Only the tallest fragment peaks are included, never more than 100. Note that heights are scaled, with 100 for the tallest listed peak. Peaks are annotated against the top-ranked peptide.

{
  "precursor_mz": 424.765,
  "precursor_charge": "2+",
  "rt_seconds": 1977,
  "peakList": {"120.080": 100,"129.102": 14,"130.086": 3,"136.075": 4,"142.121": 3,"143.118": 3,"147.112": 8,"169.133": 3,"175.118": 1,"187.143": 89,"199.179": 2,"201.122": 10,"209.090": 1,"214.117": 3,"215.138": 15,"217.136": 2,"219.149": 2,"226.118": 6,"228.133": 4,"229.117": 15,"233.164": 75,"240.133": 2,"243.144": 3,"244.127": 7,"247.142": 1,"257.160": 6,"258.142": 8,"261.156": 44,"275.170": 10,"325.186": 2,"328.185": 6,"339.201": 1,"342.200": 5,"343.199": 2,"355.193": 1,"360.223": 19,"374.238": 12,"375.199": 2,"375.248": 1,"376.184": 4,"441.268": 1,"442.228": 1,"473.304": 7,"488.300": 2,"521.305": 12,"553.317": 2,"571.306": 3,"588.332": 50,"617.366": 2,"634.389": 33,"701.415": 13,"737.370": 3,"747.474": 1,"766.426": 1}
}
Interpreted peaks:
147.112	y1 +K
275.170	y2 +Q
374.238	y3 +V
521.305	y4 +F
261.156	y4^2+
634.389	y5 +I
747.474	y6 +I
215.138	b2 +TI
129.102	y1-H2O
130.086	y1-NH3
257.160	y2-H2O
258.142	y2-NH3
617.366	y5-NH3
187.143	a2
219.149	FV-CO internal
228.133	VQ internal
247.142	FV internal
360.223	IFV internal
375.199	FVQ internal
120.080	F immonium
Candidate sequences: {"TIIFVQK": "99%"}
Monoisotopic mass: 847.5167 Da | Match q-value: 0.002 | Protein match: DEAD-box ATP-dependent RNA helicase rde-12 (rde-12, P90897) | Protein positions: 648-654 | Measured neutral mass: 847.515 Da

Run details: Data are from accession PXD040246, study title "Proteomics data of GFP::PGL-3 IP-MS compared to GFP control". This one is from Caenorhabditis elegans. Experimental condition: material: embryos; treatment: heat stress (26 °C); extract: GFP-Trap immunoprecipitation. Proteins were proteolysed with trypsin. Run on Orbitrap Exploris 480, fragmented with HCD.